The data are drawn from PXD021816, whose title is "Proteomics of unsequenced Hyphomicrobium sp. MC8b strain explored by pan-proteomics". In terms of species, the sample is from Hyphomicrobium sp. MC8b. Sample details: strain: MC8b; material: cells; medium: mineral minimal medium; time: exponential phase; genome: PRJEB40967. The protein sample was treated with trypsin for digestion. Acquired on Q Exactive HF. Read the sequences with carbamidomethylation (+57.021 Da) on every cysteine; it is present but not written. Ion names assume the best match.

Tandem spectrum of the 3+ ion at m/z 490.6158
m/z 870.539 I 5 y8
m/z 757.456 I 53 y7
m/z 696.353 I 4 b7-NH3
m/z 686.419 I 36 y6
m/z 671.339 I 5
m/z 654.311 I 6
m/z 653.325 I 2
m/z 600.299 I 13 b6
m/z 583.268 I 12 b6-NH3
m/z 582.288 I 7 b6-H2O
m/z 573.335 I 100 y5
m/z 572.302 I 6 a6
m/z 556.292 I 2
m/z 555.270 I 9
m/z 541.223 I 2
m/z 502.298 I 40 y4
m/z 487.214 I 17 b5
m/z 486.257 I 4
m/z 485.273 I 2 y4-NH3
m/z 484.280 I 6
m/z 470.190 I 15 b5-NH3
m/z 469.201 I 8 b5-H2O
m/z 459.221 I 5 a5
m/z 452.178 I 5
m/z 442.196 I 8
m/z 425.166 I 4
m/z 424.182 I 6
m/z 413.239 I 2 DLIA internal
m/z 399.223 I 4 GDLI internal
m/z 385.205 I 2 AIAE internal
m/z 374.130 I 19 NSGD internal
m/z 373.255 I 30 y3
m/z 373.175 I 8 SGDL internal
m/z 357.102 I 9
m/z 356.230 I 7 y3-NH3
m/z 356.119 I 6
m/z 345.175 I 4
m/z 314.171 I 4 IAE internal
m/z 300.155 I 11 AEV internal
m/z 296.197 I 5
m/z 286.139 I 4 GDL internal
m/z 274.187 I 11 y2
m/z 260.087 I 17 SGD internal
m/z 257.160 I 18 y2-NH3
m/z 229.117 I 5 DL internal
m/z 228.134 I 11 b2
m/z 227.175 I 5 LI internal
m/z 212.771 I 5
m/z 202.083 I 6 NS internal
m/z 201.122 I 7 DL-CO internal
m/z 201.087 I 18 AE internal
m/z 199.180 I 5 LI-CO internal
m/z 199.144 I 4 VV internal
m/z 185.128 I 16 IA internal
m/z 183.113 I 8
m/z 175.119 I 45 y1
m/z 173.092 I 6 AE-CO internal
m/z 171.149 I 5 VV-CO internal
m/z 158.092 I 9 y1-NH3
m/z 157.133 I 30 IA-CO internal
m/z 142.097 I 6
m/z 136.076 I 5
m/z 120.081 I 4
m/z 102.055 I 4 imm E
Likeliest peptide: INSGDLIAIAEVVR (99%)
Mods: none
Theoretical neutral mass: 1468.8249 Da
Mass error: +0.4 ppm
Matched intensity: 85%
Bond coverage: 10 of 13
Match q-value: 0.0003
Neutral mass: 1468.826 Da
Order not fixed by the main ion series: I1-N2, S3-D5